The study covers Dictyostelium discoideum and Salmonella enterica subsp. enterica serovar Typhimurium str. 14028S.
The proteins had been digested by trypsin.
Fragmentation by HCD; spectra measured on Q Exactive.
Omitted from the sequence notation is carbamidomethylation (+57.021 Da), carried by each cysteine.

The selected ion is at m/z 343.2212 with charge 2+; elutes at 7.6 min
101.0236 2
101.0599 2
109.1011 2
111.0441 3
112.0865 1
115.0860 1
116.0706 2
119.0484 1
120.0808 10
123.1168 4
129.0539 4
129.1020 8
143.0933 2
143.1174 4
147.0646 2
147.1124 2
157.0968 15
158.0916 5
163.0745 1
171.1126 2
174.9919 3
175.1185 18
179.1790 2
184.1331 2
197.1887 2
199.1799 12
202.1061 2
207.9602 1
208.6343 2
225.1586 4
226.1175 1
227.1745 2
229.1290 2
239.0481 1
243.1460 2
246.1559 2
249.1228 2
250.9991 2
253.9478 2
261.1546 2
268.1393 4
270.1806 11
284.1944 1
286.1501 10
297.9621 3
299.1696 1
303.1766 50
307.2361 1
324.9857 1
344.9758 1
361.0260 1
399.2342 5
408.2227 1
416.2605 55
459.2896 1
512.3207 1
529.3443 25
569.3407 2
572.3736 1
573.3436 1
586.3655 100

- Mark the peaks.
  m/z 112.0865: R-NH3 immonium
m/z 129.1020: a2
m/z 143.1174: int. GL-CO
m/z 157.0968: b2
m/z 158.0916: y1-NH3
m/z 171.1126: int. GL
m/z 175.1185: y1
m/z 199.1799: int. LI-CO
m/z 208.6343: y4++
m/z 227.1745: int. LI
m/z 229.1290: y2-NH3
m/z 246.1559: y2
m/z 270.1806: b3
m/z 284.1944: int. GLI
m/z 286.1501: y3-NH3
m/z 303.1766: y3
m/z 399.2342: y4-NH3
m/z 416.2605: y4
m/z 512.3207: y5-NH3
m/z 529.3443: y5
m/z 569.3407: y6-NH3
m/z 586.3655: y6

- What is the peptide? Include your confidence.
  VGLIGAR (99%)

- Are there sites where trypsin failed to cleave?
  Count: 0.

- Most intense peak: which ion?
  m/z 586.3655 represents y6, namely the last 6 residues (GLIGAR), charge 1+.

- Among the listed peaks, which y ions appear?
  y1, y2, y3, y4, y5 and y6.

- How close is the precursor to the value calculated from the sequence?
  Using the theoretical m/z of 343.2214, one obtains an error of -0.6 ppm.